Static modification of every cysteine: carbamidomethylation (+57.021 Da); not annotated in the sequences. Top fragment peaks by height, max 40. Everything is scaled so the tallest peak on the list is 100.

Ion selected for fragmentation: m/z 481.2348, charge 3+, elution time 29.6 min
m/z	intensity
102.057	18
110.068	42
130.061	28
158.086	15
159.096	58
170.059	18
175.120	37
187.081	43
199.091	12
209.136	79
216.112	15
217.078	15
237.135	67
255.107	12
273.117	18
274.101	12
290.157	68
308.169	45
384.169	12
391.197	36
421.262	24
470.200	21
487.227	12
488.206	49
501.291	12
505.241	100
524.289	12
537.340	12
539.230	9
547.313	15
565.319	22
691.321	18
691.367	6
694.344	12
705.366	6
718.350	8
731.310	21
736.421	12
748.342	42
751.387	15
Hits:
- HVALSGEGWNTDR, probability 99%
PTMs: none
Explained intensity: 75%
Cleavages seen: 10 of 12
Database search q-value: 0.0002
Neutral mass: 1440.683 Da
Peak annotations: 175.120: y1, 290.157: y2, 391.197: y3, 505.241: y4, 691.321: y5, 748.342: y6, 237.135: b2, 308.169: b3, 421.262: b4, 565.319: b6, 694.344: b7, 751.387: b8, 273.117: y2-NH3, 487.227: y4-H2O, 488.206: y4-NH3, 731.310: y6-NH3, 547.313: b6-H2O, 209.136: a2, 274.101: internal SGE, 102.057: immonium E, 110.068: immonium H, 159.096: immonium W

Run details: The proteins underwent trypsin digestion.